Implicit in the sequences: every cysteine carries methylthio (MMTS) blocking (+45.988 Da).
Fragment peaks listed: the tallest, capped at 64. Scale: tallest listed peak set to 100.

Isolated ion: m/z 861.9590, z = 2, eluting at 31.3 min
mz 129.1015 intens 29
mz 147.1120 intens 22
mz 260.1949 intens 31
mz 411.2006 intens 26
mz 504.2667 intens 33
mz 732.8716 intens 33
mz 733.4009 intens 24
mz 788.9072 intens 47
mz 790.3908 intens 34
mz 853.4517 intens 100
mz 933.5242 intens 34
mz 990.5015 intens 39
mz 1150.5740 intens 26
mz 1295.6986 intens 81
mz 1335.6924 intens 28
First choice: KANNPQHSITKDEIK
Estimated confidence: fairly high
Modifications: none
Molecular formula: C73H123N23O25
Precursor mass error: -1.5 ppm
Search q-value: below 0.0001
Measured neutral mass: 1721.903 Da
Stretches of unproven order: K1-N4, P5-H7, S8-I9, T10-K11, D12-E13
Annotated peaks:
- 129.1015: y1-H2O
- 147.1120: y1
- 260.1949: y2
- 411.2006: b4-NH3
- 504.2667: y4
- 733.4009: y6
- 788.9072: b14++
- 790.3908: b7
- 853.4517: precursor-NH3++
- 933.5242: y8
- 990.5015: b9
- 1295.6986: y11

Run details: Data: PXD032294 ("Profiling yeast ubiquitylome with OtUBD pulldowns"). The specimen is from Saccharomyces cerevisiae. The sample: material: whole cell lysate, affinity pulldown eluate; medium: YPD; time: mid-exponential phase. Proteins were cut into peptides with trypsin. Source instrument: Q Exactive.